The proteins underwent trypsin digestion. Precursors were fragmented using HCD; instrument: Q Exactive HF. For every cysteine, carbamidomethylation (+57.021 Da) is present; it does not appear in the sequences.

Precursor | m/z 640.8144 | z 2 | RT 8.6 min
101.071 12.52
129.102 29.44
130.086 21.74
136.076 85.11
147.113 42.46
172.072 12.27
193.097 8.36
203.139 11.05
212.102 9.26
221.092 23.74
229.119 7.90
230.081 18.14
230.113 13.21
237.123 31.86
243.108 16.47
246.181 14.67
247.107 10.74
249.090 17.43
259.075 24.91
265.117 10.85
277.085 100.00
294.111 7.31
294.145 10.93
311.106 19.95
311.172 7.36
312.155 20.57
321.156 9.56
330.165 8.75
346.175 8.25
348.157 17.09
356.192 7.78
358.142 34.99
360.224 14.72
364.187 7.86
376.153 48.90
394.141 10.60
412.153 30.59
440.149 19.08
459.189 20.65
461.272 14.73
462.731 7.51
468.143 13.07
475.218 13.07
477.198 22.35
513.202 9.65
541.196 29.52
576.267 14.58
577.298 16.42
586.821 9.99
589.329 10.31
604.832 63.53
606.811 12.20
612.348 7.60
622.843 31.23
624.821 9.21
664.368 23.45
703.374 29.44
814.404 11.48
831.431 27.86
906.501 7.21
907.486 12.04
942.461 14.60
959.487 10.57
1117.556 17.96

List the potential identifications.
YGTQQNQTNVK [very strong, 99%]

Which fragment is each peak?
y(1) +K 147.113 | y(2) +V 246.181 | y(3) +N 360.224 | y(4) +T 461.272 | y(5) +Q 589.329 | y(6) +N 703.374 | y(7) +Q 831.431 | y(8) +Q 959.487 | y(10) +GT 1117.556 | b(2) +YG 221.092 | y(1)-H2O 129.102 | y(1)-NH3 130.086 | y(7)-NH3 814.404 | y(8)-NH3 942.461 | a(2) 193.097 | a(3) 294.145 | imm Q 101.071 | imm Y 136.076

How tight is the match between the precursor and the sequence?
Calculated m/z: 640.8151; error: -1.1 ppm.

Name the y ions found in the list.
y1, y2, y3, y4, y5, y6, y7, y8 and y10.

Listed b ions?
b2.

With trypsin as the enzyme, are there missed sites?
Missed sites: 0.